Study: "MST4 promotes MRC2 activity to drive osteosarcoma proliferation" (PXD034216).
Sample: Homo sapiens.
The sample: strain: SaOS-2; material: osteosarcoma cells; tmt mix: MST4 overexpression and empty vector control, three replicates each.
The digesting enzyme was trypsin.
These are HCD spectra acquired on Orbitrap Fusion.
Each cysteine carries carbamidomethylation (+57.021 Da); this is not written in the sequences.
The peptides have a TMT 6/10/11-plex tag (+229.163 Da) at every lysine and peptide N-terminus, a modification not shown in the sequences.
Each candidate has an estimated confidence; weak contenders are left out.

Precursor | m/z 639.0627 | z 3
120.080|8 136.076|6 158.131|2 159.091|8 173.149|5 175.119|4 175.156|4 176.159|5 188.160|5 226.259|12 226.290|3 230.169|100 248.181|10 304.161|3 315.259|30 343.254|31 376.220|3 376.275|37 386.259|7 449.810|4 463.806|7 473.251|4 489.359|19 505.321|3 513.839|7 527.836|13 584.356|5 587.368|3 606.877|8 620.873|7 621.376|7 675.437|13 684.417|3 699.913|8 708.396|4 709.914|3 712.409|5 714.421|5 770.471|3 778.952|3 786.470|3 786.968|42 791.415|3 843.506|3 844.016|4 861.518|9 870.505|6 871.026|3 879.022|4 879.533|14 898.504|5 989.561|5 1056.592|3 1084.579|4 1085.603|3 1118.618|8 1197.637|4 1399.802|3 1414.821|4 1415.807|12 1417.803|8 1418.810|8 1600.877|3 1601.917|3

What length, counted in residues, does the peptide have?
It contains 9 residues.

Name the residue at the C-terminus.
That is lysine (K).

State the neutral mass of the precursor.
(m/z − 1.00728) × 3 = 1914.166 Da.

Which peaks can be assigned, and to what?
ion	m/z
y1	376.275
y2	489.359
y3	675.437
y4	861.518
y6	1118.618
y8(2+)	786.968
b1	343.254
b4(2+)	463.806
b5(2+)	527.836
b6(2+)	620.873
y4-H2O	843.506
a1	315.259
internal PKE	584.356
internal PKEQWW	1084.579
immonium W	159.091
cleaved tag	230.169
b6(2+) isotope	621.376

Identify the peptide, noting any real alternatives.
{"IPKEQWWLK": "very strong"}